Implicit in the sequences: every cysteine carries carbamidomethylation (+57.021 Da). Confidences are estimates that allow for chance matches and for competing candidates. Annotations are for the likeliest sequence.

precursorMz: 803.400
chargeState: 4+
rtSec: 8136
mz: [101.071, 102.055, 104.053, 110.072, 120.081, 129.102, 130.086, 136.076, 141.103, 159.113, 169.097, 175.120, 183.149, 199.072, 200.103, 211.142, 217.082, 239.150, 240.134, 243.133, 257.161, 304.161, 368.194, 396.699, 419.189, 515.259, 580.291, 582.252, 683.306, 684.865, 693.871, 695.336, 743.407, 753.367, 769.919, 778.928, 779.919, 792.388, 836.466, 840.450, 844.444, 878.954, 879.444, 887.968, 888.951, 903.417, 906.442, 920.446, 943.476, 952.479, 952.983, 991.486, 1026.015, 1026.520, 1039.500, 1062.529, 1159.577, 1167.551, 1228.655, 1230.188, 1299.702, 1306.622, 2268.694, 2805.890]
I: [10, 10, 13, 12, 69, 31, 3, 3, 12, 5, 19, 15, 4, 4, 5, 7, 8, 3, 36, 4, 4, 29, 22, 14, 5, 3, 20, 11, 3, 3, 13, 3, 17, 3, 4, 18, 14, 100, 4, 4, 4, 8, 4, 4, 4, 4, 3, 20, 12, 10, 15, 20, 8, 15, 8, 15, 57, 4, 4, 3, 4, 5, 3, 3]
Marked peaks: y1 +R at 175.12 | y2 +E at 304.16 | y3 +D at 419.19 | y4 +Y at 582.25 | y5 +L at 695.34 | y6 +P at 792.39 | y6^2 at 396.70 | y7 +Q at 920.45 | y8 +A at 991.49 | y9 +A at 1062.53 | y10 +P at 1159.58 | y10^2 at 580.29 | b12^2 at 693.87 | b13^2 +V at 743.41 | b14^2 +A at 778.93 | b15^2 +M at 844.44 | b16^2 +S at 887.97 | b17^2 +E at 952.48 | b18^2 +F at 1026.02 | y7-NH3 at 903.42 | b2-H2O at 240.13 | b3-H2O^2 at 169.10 | b12-H2O^2 at 684.87 | b14-H2O^2 at 769.92 | b16-H2O^2 at 878.95 | b16-NH3^2 at 879.44 | b17-H2O^2 at 943.48 | a1 at 102.06 | internal PL-CO at 183.15 | internal SE-H2O at 199.07 | internal AQ at 200.10 | internal PL at 211.14 | internal SE at 217.08 | internal PAAQ at 368.19 | imm(Q) at 101.07 | imm(M) at 104.05 | imm(H) at 110.07 | imm(F) at 120.08 | imm(Y) at 136.08 | b17^2 iso1 at 952.98 | b18^2 iso1 at 1026.52
ID: EKPLIQHPIDSQVAMSEFPAAQPLYDER as its M+1 isotope (very likely, 90%)
Theoretical neutral mass: 3208.5863 Da

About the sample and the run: Sampled organism(s): Homo sapiens. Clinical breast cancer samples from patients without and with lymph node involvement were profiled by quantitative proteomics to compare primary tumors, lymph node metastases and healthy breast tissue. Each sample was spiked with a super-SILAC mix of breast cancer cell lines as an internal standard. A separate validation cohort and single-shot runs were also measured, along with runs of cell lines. Enzymatic digestion was performed using trypsin. MS/MS fragmentation: HCD.